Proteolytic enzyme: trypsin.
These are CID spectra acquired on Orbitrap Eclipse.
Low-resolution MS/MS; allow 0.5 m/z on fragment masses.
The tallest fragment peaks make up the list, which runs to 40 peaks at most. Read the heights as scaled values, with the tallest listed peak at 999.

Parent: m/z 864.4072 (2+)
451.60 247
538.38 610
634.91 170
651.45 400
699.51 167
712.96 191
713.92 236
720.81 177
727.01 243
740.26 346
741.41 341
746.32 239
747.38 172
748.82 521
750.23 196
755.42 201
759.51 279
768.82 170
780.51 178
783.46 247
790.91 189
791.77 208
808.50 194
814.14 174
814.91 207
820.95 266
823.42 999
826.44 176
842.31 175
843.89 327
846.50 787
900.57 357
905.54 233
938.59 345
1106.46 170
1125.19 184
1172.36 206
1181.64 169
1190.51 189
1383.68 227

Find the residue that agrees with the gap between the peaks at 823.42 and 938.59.
Gap: 115.17 | Match: aspartate (D) | Residue mass: 115.03

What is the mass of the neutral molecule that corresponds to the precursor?
Applying (m/z − 1.00728) × 2 yields 1726.800 Da.

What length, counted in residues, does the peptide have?
13 residues long.

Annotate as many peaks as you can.
538.38	y2 +SK(+304.21)
651.45	y3 +L
823.42	y5 +GD
938.59	y6 +D
1181.64	y8 +NE
634.91	y9 2+ +S
1383.68	y10 +D
748.82	y11 2+ +I
905.54	b8
1190.51	b11 +GDL
1172.36	b11-H2O

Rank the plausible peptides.
1. AC(+57.02)IDSNEDGDLSK(+304.21) - confident

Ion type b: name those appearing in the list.
b8 and b11.

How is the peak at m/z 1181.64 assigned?
The peak at m/z 1181.64 is y8: the last 8 residues (NEDGDLSK), charge 1+.

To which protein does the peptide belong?
Tripeptidyl-peptidase 2 (TPP2, P29144), residues 208 to 220.